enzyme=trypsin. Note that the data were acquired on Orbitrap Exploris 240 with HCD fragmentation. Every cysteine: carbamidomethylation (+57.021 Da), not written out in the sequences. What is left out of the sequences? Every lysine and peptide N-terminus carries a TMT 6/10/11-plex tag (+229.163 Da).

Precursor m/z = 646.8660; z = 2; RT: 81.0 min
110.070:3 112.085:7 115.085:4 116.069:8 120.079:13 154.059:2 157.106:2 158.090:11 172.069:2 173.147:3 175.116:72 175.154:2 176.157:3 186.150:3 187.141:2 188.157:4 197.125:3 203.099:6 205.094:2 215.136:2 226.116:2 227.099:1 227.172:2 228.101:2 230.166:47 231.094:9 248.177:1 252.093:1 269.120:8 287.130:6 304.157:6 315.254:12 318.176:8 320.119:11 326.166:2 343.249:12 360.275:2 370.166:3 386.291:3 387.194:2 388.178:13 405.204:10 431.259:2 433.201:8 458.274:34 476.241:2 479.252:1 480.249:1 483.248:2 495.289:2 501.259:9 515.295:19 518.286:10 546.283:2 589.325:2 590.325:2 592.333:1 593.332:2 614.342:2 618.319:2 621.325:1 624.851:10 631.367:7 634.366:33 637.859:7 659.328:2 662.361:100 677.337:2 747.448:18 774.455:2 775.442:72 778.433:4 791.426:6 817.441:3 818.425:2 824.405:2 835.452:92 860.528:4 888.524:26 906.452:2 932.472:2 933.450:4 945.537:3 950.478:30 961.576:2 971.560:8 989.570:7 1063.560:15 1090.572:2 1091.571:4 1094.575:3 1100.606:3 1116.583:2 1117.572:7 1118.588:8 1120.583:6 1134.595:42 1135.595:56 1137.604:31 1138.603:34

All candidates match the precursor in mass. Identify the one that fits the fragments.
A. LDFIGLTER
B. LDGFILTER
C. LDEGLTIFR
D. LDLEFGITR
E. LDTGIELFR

B
Series b and y, matched ions: 11 for A, 15 for B, 6 for C, 6 for D and 6 for E.

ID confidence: 99%
Identified fragments:
m/z 175.116: y1+
m/z 304.157: y2+
m/z 405.204: y3+
m/z 518.286: y4+
m/z 631.367: y5+
m/z 778.433: y6+
m/z 835.452: y7+
m/z 950.478: y8+
m/z 343.249: b1+
m/z 458.274: b2+
m/z 515.295: b3+
m/z 662.361: b4+
m/z 775.442: b5+
m/z 888.524: b6+
m/z 989.570: b7+
m/z 157.106: y1-H2O+
m/z 158.090: y1-NH3+
m/z 287.130: y2-NH3+
m/z 387.194: y3-H2O+
m/z 388.178: y3-NH3+
m/z 501.259: y4-NH3+
m/z 614.342: y5-NH3+
m/z 817.441: y7-H2O+
m/z 818.425: y7-NH3+
m/z 932.472: y8-H2O+
m/z 933.450: y8-NH3+
m/z 971.560: b7-H2O+
m/z 1100.606: b8-H2O+
m/z 315.254: a1+
m/z 634.366: a4+
m/z 747.448: a5+
m/z 860.528: a6+
m/z 961.576: a7+
m/z 637.859: prec-H2O++
m/z 187.141: internal LT-CO
m/z 197.125: internal LT-H2O
m/z 203.099: internal TE-CO
m/z 205.094: internal GF
m/z 215.136: internal LT
m/z 227.172: internal IL
m/z 231.094: internal TE
m/z 318.176: internal GFI
m/z 320.119: internal DGF
m/z 431.259: internal GFIL
m/z 433.201: internal DGFI
m/z 112.085: imm. R-NH3
m/z 120.079: imm. F
m/z 230.166: cleaved tag